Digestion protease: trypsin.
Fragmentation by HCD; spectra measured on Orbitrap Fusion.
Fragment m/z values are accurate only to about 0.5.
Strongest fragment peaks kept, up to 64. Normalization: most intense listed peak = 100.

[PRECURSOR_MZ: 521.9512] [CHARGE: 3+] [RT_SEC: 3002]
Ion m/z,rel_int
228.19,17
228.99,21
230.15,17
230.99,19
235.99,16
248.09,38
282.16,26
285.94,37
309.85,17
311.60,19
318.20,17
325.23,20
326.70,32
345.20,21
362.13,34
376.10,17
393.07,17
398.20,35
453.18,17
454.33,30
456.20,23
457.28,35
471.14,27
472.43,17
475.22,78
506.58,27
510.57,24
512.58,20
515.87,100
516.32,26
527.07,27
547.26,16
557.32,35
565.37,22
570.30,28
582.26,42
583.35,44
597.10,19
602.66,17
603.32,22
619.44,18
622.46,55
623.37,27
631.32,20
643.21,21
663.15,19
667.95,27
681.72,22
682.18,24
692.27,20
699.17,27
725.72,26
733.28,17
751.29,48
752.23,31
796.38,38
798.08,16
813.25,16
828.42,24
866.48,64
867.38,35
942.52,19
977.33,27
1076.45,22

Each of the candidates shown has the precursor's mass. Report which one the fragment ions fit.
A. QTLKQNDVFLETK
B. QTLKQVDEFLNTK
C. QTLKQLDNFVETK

Answer: B
b and y ions matched: 7 for A, 15 for B and 7 for C.

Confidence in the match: 99%
Identified fragments: 515.87: prec-H2O³⁺, 475.22: y4, 866.48: y7, 622.46: y5, 751.29: y6, 582.26: b5-NH3, 248.09: y2, 398.20: b7-H2O²⁺, 867.38: y7+i, 362.13: y3, 667.95: y11²⁺, 623.37: y5+i, 471.14: b4, 1076.45: y9-NH3, 942.52: b8, 311.60: y5²⁺, 376.10: y6²⁺, 453.18: b4-H2O, 547.26: y9²⁺